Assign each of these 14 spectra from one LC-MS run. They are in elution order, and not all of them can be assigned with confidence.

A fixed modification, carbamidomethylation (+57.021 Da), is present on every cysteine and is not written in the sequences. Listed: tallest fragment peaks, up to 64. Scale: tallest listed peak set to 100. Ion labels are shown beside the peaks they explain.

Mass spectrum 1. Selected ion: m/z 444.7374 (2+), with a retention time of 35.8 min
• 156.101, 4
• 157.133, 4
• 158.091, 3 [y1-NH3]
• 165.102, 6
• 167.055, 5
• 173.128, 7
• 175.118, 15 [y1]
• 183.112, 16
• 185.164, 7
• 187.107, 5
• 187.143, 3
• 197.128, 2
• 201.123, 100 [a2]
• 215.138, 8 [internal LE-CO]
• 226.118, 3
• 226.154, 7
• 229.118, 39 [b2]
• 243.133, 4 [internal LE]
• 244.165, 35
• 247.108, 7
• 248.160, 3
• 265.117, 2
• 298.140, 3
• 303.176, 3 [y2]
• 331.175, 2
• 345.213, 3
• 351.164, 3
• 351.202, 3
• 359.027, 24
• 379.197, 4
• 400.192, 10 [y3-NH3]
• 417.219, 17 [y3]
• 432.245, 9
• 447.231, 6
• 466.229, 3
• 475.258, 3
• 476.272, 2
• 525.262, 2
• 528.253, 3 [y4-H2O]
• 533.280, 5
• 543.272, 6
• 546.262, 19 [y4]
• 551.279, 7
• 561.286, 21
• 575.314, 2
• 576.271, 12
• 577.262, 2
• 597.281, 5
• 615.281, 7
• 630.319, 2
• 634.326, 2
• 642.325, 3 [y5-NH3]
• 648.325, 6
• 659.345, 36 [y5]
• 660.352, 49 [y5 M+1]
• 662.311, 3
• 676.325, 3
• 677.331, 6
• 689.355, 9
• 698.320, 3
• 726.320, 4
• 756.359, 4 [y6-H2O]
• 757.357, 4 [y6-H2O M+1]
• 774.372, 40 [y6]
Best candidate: IDLENQR as its M+1 isotope
Chance of being right: 45%
Close rivals: LDIENQR as its M+1 isotope, probability 45%
Observed mass: 887.460 Da (M+1 peak)

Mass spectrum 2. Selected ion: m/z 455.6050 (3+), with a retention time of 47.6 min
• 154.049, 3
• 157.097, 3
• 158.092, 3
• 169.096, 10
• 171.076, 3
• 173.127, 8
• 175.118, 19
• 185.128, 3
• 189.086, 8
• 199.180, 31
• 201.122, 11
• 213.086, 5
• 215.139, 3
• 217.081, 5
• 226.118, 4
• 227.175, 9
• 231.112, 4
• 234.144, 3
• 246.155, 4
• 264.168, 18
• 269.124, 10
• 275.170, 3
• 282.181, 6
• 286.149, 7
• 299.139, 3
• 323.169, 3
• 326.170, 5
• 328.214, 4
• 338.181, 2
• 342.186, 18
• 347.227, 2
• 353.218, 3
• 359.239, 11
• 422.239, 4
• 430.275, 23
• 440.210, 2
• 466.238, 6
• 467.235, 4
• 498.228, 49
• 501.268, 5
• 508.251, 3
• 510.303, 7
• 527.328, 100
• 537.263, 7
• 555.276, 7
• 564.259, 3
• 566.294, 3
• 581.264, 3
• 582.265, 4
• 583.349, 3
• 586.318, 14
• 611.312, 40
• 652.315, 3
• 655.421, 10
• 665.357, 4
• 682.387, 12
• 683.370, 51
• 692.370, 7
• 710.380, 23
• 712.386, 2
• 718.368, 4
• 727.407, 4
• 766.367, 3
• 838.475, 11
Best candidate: no peptide assigned
Observed mass: 1363.793 Da

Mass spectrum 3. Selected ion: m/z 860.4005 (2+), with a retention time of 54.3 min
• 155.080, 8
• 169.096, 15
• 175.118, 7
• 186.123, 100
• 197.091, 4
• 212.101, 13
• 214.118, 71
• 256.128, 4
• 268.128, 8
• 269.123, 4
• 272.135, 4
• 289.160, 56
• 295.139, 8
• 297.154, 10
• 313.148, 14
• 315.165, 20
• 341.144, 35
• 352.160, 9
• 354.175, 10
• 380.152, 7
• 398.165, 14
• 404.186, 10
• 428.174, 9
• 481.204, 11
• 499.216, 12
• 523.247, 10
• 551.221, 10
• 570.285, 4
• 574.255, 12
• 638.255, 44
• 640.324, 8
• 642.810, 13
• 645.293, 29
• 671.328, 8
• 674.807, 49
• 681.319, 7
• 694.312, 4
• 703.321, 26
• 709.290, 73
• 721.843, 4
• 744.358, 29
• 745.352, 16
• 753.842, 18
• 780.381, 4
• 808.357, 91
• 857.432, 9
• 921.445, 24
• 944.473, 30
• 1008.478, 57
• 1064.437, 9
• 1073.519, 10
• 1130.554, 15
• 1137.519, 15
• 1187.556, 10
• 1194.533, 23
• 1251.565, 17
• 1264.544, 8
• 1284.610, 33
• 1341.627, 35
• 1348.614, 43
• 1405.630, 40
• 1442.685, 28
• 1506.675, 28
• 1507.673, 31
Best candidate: none found
Observed mass: 1718.786 Da

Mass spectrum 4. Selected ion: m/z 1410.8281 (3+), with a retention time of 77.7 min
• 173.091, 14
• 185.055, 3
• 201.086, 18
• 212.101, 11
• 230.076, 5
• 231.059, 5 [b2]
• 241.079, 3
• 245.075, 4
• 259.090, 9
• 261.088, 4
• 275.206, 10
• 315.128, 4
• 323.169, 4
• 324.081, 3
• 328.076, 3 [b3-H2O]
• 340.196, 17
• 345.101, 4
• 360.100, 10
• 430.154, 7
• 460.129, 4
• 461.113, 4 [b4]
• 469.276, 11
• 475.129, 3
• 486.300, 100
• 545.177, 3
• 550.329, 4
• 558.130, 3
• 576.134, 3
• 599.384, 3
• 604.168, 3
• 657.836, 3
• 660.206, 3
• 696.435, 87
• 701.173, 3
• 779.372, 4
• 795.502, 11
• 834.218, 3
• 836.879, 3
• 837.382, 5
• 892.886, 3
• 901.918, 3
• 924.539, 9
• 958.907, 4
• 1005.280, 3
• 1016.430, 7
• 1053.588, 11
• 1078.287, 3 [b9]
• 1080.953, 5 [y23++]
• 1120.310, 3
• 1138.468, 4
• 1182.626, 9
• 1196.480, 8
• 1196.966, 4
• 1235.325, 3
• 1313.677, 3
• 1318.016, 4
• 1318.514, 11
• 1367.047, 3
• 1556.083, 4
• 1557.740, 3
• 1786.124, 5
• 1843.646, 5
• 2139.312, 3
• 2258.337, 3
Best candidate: DDDDEEEDDDDDEDEWSSSSSDDSSSSDDAGRSGATGISK as its M+1 isotope
Chance of being right: 60%
Observed mass: 4229.462 Da (M+1 peak)

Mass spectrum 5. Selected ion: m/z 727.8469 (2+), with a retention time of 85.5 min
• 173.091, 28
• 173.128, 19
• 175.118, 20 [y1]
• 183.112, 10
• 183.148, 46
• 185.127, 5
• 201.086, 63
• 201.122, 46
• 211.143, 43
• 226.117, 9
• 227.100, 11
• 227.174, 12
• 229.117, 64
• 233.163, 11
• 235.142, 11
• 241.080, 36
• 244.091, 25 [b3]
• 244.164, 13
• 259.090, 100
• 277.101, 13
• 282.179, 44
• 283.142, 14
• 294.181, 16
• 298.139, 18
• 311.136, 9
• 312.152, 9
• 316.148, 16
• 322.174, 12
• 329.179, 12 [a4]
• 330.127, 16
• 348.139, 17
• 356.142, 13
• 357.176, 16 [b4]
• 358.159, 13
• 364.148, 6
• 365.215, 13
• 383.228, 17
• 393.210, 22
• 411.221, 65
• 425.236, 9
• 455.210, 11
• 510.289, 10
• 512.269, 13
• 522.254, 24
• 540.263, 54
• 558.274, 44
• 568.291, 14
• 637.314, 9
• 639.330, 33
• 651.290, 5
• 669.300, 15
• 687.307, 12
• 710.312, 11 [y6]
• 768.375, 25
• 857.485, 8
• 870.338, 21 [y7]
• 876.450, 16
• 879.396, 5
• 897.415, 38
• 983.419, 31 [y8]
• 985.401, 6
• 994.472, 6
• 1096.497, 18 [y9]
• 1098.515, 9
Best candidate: AGDILLCGEEYGR as its M+2 isotope
Chance of being right: 85%
Elemental formula: C61H97N17O22S
Observed mass: 1453.679 Da (M+2 peak)

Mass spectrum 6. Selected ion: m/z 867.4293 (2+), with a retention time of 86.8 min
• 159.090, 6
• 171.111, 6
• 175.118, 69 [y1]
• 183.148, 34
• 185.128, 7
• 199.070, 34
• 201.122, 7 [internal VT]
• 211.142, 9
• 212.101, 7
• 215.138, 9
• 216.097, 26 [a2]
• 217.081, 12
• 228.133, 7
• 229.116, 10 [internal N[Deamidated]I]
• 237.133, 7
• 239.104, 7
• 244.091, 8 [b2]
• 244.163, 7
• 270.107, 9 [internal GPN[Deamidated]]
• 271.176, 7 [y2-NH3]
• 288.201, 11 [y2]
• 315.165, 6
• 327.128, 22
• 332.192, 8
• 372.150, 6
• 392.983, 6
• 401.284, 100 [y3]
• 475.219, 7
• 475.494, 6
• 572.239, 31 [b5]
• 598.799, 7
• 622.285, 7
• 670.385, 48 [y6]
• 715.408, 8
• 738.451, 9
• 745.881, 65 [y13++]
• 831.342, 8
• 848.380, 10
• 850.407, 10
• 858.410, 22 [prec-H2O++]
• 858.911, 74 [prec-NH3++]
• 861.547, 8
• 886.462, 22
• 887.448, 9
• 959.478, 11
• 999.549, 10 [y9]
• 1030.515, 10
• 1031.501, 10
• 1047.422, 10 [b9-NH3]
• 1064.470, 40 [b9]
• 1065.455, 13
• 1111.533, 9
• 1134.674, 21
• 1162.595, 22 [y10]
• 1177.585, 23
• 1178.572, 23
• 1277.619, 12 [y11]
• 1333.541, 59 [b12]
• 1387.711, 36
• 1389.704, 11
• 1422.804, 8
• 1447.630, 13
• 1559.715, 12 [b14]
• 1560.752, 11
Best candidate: NEGRDYVTEGPN[Deamidated]ILR
Chance of being right: 99%
Elemental formula: C73H116N22O27
Observed mass: 1732.844 Da

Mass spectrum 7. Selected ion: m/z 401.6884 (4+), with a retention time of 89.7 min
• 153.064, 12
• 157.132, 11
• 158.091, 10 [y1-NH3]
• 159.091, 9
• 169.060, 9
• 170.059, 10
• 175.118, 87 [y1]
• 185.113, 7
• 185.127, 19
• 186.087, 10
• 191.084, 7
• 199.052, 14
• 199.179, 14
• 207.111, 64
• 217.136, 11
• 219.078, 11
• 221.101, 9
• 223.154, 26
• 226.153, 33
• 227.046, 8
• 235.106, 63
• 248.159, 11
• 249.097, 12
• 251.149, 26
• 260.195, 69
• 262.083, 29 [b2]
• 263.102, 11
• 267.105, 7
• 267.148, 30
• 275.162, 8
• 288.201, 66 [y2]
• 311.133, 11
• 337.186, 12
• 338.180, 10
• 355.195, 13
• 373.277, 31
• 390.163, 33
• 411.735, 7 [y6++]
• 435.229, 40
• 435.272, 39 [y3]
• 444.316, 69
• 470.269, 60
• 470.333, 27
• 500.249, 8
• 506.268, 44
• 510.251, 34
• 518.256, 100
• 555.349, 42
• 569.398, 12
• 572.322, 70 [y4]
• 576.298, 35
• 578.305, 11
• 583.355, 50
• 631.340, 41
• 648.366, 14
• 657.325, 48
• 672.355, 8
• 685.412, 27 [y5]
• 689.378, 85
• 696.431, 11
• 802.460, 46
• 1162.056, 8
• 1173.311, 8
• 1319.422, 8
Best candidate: TCENM[Oxidation]EHLHFLR as its M+1 isotope
Chance of being right: 90%
Elemental formula: C67H103N21O21S2
Observed mass: 1602.724 Da (M+1 peak)

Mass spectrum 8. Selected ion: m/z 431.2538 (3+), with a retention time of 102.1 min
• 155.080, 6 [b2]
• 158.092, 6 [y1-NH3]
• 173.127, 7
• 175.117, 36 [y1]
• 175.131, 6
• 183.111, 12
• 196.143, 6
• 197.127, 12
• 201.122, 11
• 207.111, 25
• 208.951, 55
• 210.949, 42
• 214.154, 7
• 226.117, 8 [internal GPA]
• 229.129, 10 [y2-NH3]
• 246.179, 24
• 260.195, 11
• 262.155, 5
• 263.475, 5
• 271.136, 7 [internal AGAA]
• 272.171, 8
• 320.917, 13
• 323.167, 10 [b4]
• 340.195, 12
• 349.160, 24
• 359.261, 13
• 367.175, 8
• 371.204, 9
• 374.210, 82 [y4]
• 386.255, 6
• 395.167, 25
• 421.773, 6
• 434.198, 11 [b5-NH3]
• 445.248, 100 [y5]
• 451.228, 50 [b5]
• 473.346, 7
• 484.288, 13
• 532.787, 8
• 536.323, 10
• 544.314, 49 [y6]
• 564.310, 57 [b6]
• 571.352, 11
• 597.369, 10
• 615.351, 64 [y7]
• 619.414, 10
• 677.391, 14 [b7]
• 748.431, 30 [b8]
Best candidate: PGPAQLLAVAGAAR
Chance of being right: 99%
Elemental formula: C57H98N18O16
Observed mass: 1290.740 Da

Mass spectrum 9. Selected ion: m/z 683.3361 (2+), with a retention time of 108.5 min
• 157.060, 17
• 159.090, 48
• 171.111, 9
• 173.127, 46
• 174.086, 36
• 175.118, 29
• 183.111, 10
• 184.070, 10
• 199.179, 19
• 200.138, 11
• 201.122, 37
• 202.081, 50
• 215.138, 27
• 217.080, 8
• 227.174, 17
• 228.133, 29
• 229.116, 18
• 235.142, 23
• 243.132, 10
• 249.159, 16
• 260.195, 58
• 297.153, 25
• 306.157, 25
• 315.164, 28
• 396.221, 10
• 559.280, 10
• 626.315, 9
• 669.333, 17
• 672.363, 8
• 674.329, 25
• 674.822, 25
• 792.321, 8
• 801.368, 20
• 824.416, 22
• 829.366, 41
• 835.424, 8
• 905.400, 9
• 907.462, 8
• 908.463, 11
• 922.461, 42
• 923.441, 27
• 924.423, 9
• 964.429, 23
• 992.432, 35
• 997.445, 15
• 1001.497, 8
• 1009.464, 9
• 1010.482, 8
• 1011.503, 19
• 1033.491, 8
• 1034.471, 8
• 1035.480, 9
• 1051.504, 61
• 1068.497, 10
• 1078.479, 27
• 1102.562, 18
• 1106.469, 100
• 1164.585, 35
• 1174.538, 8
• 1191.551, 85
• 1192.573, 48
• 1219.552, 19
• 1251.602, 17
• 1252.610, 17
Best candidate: no confident match
Observed mass: 1364.658 Da

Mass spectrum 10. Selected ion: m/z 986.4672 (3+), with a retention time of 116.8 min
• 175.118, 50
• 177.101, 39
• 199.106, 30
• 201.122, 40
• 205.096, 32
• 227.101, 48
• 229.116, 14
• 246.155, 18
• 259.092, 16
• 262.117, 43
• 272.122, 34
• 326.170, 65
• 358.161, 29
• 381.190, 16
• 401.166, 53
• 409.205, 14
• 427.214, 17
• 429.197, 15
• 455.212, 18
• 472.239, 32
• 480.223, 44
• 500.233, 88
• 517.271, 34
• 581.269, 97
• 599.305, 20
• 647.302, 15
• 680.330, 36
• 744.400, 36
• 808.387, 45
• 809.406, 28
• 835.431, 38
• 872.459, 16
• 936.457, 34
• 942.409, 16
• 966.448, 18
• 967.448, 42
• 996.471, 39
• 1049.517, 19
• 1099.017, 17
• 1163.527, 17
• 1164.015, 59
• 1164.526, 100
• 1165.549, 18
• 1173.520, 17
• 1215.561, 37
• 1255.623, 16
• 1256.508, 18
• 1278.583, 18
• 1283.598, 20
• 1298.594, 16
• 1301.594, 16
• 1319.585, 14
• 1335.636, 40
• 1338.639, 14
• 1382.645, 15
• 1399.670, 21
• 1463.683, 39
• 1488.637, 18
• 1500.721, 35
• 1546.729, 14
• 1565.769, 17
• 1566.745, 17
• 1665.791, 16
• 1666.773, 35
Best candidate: no reliable match
Observed mass: 2956.380 Da

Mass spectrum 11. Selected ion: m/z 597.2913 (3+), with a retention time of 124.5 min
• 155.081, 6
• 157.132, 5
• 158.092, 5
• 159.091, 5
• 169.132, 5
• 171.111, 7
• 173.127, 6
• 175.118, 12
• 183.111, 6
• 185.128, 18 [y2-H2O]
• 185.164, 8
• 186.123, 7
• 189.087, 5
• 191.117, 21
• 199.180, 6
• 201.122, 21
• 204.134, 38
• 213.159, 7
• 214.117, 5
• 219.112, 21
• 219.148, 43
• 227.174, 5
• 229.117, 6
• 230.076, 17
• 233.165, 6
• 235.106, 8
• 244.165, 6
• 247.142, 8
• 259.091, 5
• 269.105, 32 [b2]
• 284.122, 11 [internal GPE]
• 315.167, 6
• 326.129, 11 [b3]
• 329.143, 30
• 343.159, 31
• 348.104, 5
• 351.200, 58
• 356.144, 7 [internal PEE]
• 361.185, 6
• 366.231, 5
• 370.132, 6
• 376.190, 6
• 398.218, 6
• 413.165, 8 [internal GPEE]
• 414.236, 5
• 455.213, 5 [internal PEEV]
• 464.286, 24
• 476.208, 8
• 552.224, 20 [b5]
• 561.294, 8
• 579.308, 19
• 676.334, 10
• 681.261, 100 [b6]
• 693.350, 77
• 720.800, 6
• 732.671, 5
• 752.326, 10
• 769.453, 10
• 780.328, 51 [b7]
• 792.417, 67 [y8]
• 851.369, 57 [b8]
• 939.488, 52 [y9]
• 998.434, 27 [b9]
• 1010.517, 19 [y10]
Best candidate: MHGPEEVAFSNALFGAI
Chance of being right: 90%
Elemental formula: C81H120N20O24S
Observed mass: 1788.852 Da

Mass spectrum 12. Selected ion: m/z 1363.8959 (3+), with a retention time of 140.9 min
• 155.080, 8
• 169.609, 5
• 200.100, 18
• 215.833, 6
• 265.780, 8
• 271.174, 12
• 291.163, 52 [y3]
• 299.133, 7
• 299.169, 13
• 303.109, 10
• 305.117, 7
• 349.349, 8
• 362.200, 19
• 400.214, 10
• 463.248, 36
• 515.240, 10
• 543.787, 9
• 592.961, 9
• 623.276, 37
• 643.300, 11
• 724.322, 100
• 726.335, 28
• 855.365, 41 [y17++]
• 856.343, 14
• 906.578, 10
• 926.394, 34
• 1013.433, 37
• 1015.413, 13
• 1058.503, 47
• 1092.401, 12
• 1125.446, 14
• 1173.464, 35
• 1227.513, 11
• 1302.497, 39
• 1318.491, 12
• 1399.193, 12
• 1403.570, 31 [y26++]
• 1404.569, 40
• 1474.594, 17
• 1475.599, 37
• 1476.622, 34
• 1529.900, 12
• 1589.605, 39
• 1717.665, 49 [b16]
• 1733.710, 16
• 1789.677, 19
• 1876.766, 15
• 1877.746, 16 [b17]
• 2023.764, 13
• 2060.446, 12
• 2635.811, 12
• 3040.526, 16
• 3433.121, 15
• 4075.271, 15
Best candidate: VFGCDGTCNSGKTFDACQVCDGDGSTCLGCDGKPNSGK as its M+1 isotope
Chance of being right: 55%
Observed mass: 4088.666 Da (M+1 peak)

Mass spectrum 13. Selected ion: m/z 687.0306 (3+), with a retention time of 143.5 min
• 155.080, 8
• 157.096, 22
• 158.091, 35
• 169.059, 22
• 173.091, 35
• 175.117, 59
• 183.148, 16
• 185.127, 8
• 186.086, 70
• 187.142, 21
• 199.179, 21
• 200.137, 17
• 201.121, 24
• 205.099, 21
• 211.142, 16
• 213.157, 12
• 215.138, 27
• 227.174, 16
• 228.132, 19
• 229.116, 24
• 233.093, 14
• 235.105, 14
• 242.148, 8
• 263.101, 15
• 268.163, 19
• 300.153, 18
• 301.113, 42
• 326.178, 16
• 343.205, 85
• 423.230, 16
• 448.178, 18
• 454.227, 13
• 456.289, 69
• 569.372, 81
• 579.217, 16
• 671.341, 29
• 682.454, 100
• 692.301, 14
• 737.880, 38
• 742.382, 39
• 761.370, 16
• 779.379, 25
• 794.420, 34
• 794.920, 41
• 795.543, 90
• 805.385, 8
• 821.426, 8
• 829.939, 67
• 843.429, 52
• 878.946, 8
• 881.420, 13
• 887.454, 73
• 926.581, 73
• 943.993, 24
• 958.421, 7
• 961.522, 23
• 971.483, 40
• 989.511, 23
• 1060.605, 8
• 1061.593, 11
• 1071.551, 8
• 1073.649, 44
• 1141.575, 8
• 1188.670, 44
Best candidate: unassigned
Observed mass: 2058.070 Da

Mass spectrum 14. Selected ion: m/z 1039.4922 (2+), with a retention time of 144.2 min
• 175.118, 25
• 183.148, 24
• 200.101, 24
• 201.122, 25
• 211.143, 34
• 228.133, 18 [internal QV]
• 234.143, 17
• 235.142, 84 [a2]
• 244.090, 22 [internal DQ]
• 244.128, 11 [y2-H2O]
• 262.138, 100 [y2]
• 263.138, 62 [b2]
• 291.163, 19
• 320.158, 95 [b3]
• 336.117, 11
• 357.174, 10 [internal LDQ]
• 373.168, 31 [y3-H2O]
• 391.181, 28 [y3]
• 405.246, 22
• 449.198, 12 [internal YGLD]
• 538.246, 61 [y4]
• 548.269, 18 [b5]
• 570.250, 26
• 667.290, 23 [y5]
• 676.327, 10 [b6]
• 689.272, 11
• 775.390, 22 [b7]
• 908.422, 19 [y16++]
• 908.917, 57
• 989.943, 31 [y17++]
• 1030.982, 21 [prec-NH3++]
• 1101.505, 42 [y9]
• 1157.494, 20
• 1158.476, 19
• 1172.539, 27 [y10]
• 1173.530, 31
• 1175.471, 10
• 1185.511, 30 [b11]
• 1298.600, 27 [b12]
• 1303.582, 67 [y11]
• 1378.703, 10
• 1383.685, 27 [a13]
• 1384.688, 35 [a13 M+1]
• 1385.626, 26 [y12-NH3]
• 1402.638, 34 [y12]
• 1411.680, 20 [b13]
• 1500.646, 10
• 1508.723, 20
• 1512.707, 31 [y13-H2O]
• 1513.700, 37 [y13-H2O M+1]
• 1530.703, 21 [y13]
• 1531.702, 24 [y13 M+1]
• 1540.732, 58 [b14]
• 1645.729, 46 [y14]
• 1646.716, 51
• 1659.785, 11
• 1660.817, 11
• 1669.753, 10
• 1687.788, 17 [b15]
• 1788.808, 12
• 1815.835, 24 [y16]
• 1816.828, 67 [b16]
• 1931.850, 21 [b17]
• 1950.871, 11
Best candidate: VYGLDQVMAGELLEFEDK, carrying a sodium ion in place of a proton (+21.982 Da) at an undetermined site
Chance of being right: 90%
Observed mass: 2076.970 Da

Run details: Digestion: trypsin. Fragmentation by HCD; spectra measured on Q Exactive.